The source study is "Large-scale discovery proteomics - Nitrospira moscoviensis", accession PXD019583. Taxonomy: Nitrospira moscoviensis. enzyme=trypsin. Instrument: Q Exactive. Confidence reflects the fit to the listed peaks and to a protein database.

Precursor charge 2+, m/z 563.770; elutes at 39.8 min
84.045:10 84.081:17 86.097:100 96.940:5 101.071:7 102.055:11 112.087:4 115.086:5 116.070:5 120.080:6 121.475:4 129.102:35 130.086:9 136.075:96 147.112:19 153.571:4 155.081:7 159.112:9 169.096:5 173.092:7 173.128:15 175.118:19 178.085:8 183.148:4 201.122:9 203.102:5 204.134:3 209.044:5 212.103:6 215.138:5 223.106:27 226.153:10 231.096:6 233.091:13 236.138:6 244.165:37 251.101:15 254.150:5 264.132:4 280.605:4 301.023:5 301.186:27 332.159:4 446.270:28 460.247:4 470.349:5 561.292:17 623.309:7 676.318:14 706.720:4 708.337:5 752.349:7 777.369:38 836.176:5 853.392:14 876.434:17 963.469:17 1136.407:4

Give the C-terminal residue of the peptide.
Arginine, i.e. R.

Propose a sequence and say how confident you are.
YSVTDDGLTR 99%

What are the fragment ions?
imm(L/I) 86.097 | imm(Y) 136.075 | y7 777.369 | y4 446.270 | a2 223.106 | y1 175.118 | y9 963.469 | y8 876.434 | y5 561.292 | b2 251.101 | internal VT-CO 173.128 | y6 676.318 | b2-H2O 233.091 | internal VT 201.122 | internal LT 215.138 | imm(R-NH3) 112.087 | b3-H2O 332.159

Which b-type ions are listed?
b2.